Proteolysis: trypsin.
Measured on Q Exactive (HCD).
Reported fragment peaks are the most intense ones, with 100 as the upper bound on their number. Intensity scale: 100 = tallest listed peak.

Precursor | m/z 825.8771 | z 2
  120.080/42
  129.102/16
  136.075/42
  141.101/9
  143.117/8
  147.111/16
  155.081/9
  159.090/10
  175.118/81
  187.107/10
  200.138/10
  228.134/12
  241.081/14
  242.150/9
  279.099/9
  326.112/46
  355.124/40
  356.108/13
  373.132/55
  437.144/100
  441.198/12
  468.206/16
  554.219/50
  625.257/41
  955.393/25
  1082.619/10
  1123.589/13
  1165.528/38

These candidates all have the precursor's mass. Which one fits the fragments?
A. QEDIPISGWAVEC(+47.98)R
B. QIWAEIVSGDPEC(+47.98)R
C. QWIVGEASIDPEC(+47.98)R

A

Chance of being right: 0.90
Peak labels: 159.09 -> immonium W | 175.12 -> y1+ | 241.08 -> b2-NH3+ | 326.11 -> y2+ | 355.12 -> b3-H2O+ | 356.11 -> b3-NH3+ | 373.13 -> b3+ | 437.14 -> y3-H2O+ | 468.21 -> b4-H2O+ | 554.22 -> y4+ | 625.26 -> y5+ | 955.39 -> y8+ | 1165.53 -> y10+